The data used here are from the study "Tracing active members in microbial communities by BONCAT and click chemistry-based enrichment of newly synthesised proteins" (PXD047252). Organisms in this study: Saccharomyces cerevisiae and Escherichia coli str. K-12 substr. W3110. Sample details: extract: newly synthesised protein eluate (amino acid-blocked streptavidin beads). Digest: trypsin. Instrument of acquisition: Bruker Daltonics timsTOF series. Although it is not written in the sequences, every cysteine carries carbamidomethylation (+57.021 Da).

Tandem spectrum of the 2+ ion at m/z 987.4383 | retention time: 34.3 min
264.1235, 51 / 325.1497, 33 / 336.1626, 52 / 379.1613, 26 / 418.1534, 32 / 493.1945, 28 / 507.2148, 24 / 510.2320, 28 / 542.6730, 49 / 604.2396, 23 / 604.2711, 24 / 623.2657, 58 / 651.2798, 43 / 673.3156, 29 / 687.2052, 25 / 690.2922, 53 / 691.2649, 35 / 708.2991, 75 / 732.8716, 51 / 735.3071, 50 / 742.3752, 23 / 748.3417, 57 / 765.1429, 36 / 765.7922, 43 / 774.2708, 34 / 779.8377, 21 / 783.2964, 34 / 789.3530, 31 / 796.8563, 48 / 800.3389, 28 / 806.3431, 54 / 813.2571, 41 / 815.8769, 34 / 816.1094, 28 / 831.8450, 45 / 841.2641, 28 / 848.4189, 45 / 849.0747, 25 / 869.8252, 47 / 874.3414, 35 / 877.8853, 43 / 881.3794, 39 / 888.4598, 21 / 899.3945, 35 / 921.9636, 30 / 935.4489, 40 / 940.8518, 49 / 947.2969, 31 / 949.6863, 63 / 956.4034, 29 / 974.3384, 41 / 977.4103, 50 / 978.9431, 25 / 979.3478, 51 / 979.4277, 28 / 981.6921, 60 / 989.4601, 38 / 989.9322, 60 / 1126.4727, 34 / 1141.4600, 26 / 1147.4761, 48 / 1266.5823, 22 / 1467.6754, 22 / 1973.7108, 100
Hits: {"GGQSYQSPGTYLVEGDASSA": "85%"}
Precursor mass error: -1.5 ppm; Bond coverage: 6 of 19; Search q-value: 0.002; Protein's organism: Escherichia coli; Order taken from the database: G1-Y5, Q6-S7, P8-Y11, V13-E14, G15-A17, S18-A20
Peak labels:
y3 264.1235
b5 493.1945
b6-17 604.2396
b7-18 690.2922
b7-17 691.2649
b7 708.2991
y8 735.3071
parent-17(2+) 978.9431
b11 1126.4727
y13 1266.5823
b14 1467.6754